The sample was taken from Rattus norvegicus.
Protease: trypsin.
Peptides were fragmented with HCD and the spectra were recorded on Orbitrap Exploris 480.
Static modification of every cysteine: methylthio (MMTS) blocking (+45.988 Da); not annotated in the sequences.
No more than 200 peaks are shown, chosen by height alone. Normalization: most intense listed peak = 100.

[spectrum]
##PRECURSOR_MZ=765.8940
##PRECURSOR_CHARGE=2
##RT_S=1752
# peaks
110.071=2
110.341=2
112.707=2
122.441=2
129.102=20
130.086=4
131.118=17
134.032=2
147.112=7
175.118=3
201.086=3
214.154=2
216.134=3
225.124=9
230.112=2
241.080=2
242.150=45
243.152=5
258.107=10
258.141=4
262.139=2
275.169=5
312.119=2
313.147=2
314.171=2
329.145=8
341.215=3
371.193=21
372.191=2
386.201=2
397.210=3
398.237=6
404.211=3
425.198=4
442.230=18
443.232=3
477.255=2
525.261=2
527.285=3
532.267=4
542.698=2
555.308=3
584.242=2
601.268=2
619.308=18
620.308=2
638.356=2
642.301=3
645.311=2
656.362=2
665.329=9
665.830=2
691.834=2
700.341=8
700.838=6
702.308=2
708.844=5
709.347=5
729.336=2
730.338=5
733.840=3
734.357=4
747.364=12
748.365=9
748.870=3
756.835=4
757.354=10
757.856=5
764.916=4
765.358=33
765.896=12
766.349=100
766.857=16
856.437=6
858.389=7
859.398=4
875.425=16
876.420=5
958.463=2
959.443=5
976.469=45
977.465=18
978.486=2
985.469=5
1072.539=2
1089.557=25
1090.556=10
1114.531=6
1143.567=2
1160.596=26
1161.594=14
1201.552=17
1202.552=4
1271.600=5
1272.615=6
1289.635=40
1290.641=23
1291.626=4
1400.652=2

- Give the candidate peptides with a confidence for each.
  IQEALTQQSQEQK - very high

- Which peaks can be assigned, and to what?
  129.102: y1-H2O, 130.086: y1-NH3, 147.112: y1, 201.086: internal EA, 214.154: a2, 225.124: b2-NH3, 230.112: internal TQ, 242.150: b2, 243.152: b2 isotope, 258.107: internal QE, 258.141: y2-NH3, 275.169: y2, 314.171: internal EAL, 329.145: internal QEA, 371.193: b3, 386.201: y3-H2O, 404.211: y3, 425.198: b4-NH3, 442.230: b4, 443.232: b4 isotope, 532.267: y4, 555.308: b5, 619.308: y5, 620.308: y5 isotope, 638.356: b6-H2O, 645.311: y11++, 656.362: b6, 700.341: y12-H2O++, 700.838: y12-H2O++ isotope, 730.338: y6-NH3, 747.364: y6, 748.365: y6 isotope, 765.896: parent++, 858.389: y7-NH3, 859.398: y7-NH3 isotope, 875.425: y7, 958.463: y8-H2O, 959.443: y8-NH3, 976.469: y8, 977.465: y8 isotope, 1072.539: y9-NH3, 1089.557: y9, 1090.556: y9 isotope, 1143.567: y10-NH3, 1160.596: y10, 1161.594: y10 isotope, 1271.600: y11-H2O, 1272.615: y11-NH3, 1289.635: y11, 1290.641: y11 isotope, 1400.652: y12-NH3

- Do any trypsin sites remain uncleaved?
  Missed cleavages: none.

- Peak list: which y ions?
  y1, y2, y3, y4, y5, y6, y7, y8, y9, y10 and y11.

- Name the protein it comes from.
  Coiled-coil domain-containing protein 91 (Ccdc91, Q6AY97), residues 274 to 286 (shared; other genes: 1).

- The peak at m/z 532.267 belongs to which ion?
  At m/z 532.267 the ion is y4, which denotes the last 4 residues (QEQK), charge 1+.